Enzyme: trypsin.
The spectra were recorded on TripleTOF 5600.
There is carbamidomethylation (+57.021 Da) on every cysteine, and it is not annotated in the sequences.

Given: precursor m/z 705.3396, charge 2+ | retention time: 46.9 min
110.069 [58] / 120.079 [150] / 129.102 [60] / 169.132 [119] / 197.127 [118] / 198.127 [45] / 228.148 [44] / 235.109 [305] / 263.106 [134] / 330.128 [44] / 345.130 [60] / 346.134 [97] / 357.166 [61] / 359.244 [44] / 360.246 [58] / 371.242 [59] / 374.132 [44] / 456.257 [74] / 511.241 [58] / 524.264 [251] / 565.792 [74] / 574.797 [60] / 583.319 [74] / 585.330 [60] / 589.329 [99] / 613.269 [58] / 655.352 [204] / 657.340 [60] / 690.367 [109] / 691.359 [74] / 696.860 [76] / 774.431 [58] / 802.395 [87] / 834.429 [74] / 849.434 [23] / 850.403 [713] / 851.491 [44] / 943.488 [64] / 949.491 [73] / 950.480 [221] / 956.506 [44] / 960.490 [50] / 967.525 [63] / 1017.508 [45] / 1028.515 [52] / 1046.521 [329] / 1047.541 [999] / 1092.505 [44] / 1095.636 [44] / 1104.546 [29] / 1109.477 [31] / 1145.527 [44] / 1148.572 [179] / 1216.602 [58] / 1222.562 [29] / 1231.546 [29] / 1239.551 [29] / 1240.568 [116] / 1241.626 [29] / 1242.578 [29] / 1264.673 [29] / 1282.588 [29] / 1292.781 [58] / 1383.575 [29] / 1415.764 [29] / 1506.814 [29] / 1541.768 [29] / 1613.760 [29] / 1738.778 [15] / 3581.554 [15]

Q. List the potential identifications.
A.
#1 DFTPVCTTELAR [near certain]

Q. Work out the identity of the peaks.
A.
120.079: imm. F
235.109: a2
263.106: b2
346.134: b3-H2O
359.244: y3
589.329: y5
690.367: y6
850.403: y7
949.491: y8
1028.515: y9-H2O
1046.521: y9